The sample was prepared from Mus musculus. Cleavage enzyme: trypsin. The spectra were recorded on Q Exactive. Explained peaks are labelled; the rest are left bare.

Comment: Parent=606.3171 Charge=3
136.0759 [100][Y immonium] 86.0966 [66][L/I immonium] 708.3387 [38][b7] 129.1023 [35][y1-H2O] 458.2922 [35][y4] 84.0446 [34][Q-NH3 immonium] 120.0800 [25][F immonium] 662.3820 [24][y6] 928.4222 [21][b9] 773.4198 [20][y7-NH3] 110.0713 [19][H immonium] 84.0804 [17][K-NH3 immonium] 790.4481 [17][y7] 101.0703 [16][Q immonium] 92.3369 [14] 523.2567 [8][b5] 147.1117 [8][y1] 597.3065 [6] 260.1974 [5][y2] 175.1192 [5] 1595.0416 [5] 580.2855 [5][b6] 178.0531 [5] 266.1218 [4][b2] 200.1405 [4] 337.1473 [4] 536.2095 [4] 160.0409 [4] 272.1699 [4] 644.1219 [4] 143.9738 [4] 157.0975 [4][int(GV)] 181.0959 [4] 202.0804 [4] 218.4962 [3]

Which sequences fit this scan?
HQSLGGQYGVQGFPTIK
How sure: 99%

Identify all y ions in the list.
y1, y2, y4, y6 and y7.